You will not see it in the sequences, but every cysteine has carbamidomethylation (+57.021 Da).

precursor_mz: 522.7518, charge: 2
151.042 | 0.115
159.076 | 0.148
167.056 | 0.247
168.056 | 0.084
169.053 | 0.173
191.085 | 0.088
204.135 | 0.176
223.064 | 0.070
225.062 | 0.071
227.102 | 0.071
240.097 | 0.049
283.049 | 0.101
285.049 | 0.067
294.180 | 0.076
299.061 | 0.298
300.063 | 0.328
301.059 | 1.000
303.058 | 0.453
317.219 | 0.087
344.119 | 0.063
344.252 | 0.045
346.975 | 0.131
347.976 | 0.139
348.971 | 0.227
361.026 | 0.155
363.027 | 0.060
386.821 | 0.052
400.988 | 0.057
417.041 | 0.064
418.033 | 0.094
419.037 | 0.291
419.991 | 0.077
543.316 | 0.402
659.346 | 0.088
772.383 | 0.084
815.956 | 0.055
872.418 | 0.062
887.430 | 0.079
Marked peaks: b2 159.076, y2 204.135, y3 317.219, y5 543.316, y7 772.383
First choice: SANNDPEIGK
Probability: 99%
Molecular formula: C42H69N13O18
Monoisotopic mass: 1043.4884 Da
Error: +0.7 ppm
Bonds covered: 5 of 9
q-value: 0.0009
Source protein: Chaperonin GroEL (groEL, O67943)
Position in protein: 151-160
Taxon: Aquifex aeolicus
Cleavage: one end was not made by the enzyme

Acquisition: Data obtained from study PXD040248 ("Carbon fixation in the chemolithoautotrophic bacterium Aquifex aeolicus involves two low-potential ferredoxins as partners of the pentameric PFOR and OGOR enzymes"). Material from Aquifex aeolicus was analysed. Sample conditions: strain: VF5; material: cells; medium: SME mineral medium with thiosulfate under H2/CO2; time: late exponential phase; extract: total protein extract (5% SDS), S-Trap digestion. Digestion protease: trypsin. Instrument: Q Exactive; fragmentation: HCD.